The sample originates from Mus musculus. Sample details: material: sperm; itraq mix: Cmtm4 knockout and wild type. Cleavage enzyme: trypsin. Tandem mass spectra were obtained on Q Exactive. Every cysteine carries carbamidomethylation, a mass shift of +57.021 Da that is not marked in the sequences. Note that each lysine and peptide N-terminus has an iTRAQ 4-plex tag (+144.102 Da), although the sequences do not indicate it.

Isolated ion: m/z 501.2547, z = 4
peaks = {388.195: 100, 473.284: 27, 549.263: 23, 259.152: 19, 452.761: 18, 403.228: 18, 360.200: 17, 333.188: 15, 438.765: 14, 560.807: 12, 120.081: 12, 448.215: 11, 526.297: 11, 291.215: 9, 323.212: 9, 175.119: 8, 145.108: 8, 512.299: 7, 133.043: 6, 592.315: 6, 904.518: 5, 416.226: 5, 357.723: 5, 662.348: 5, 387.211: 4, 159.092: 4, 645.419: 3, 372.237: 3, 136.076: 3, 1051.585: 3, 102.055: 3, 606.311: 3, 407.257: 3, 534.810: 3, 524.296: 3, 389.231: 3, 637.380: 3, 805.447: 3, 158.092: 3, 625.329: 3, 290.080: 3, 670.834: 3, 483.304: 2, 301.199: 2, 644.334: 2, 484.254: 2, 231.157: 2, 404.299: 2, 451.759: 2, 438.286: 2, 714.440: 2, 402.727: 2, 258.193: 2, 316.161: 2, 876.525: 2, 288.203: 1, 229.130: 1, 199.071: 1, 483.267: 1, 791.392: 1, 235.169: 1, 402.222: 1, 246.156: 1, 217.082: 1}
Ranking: {"IKDCVFCELTDSAR": "high, 99%"}
Modified residues: only the fixed ones
Molecular formula: C79[13C]6H140N22[15N]2O27S2
Mass error: -0.3 ppm
Intensity explained: 39%
Species: Mus musculus
Termini: one end was not made by the enzyme
Peak annotations:
  102.055 E immonium
  120.081 F immonium
  133.043 C(cam) immonium
  145.108 tag ion
  158.092 y(1)-NH3
  175.119 y(1)
  229.130 y(2)-NH3
  246.156 y(2)
  258.193 b(1)
  316.161 y(3)-NH3
  323.212 b(3)++
  333.188 y(3)
  403.228 b(4)++
  448.215 y(4)
  452.761 b(5)++
  526.297 b(6)++
  549.263 y(5)
  606.311 b(7)++
  644.334 y(6)-H2O
  645.419 b(3)
  662.348 y(6)
  670.834 b(8)++
  791.392 y(7)
  805.447 b(4)
  876.525 a(5)
  904.518 b(5)
  1051.585 b(6)